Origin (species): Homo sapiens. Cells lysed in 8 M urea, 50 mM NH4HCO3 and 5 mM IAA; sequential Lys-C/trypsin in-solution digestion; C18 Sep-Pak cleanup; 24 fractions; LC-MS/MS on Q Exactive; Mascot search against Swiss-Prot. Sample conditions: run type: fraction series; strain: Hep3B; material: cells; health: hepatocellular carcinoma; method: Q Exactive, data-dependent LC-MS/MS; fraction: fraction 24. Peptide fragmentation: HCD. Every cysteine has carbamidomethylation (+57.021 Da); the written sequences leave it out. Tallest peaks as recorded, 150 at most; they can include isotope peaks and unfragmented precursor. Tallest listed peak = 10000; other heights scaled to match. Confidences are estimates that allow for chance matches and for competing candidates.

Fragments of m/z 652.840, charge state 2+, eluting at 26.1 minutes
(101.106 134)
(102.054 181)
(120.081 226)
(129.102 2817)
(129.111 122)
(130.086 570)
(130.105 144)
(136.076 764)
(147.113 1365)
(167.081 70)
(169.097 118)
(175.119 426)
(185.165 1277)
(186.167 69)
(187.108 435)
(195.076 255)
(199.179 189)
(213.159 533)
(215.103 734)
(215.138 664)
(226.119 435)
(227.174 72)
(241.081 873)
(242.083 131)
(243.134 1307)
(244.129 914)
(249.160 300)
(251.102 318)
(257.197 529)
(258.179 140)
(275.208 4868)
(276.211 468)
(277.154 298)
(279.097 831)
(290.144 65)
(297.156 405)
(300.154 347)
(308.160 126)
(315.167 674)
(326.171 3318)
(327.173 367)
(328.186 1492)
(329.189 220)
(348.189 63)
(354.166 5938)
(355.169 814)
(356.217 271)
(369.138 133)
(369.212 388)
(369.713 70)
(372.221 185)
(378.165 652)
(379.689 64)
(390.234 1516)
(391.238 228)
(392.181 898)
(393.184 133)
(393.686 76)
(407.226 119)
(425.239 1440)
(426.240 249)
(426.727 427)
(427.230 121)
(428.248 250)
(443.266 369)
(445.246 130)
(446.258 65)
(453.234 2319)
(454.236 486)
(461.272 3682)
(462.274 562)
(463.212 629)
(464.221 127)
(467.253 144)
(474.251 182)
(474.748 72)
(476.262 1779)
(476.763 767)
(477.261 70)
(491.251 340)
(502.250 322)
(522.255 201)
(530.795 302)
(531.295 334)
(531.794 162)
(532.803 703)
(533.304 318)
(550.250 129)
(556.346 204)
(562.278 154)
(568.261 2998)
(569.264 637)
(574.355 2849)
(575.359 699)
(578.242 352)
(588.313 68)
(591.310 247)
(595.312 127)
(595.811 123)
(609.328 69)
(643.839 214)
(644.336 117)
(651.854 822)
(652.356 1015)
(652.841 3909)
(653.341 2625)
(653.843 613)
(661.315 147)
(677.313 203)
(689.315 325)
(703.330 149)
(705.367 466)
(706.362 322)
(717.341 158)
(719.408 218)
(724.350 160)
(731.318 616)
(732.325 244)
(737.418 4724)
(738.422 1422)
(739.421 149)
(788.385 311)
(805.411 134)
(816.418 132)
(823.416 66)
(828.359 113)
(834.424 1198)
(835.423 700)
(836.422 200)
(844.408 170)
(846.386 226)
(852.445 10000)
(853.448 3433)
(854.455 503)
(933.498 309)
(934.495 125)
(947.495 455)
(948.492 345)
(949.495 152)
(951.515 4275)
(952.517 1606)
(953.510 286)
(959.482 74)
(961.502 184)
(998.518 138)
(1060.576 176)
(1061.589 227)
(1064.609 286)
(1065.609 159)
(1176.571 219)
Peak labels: y1+ +K 147.113, y2+ +K 275.208, y3+ +D 390.234, y4+ +A 461.272, y5+ +I 574.355, y6+ +Y 737.418, y6++ 369.212, y7+ +D 852.445, y7++ 426.727, y8+ +V 951.515, y8++ 476.262, y9++ +I 532.803, b2+ +[Gln->pyro-Glu]-QE 241.081, b3+ +I 354.166, b4+ +V 453.234, b5+ +D 568.261, b6+ +Y 731.318, b7+ +I 844.408, y1-H2O+ 129.102, y1-NH3+ 130.086, y2-H2O+ 257.197, y2-NH3+ 258.179, y3-H2O+ 372.221, y4-H2O+ 443.266, y5-H2O+ 556.346, y6-H2O+ 719.408, y8-H2O+ 933.498, y8-H2O++ 467.253, y10-H2O++ 588.313, b5-H2O+ 550.250, a3+ 326.171, a4+ 425.239, a6+ 703.330, a7+ 816.418, prec-H2O++ 643.839, prec++ 652.841, int. IV-CO 185.165, int. VD-CO 187.108, int. IV 213.159, int. VD 215.103, int. EI-CO 215.138, int. EI 243.134, int. DK 244.129, int. YI-CO 249.160, int. DY-CO 251.102, int. YI 277.154, int. DY 279.097, int. IAD 300.154, int. ADK 315.167, int. IVD 328.186, int. YIA 348.189, int. VDY 378.165, int. DYI 392.181, int. IADK 428.248, int. IVDY 491.251, imm K 101.106, imm E 102.054, imm Y 136.076, y1-H2O+ isotope 130.105, int. IV-CO isotope 186.167, b2+ isotope 242.083, y2+ isotope 276.211, a3+ isotope 327.173, int. IVD isotope 329.189, b3+ isotope 355.169, y6++ isotope 369.713, y3+ isotope 391.238, int. DYI isotope 393.184, a4+ isotope 426.240, y7++ isotope 427.230, b4+ isotope 454.236, y4+ isotope 462.274, y8++ isotope 476.763, y8++ 2nd isotope 477.261, y9++ isotope 533.304, b5+ isotope 569.264, y5+ isotope 575.359, prec-H2O++ isotope 644.336, prec++ isotope 653.341, prec++ 2nd isotope 653.843, b6+ isotope 732.325, y6+ isotope 738.422, y6+ 2nd isotope 739.421, y7+ isotope 853.448, y7+ 2nd isotope 854.455, y8-H2O+ isotope 934.495, y8+ isotope 952.517
Top hit: [Gln->pyro-Glu]-QEIVDYIADKK (high)
Modified residues: cyclisation to pyroglutamate on the N-terminus
Formula: C59H93N13O20
Intensity explained: 86%
Organism: Homo sapiens
Precursor neutral mass: 1303.665 Da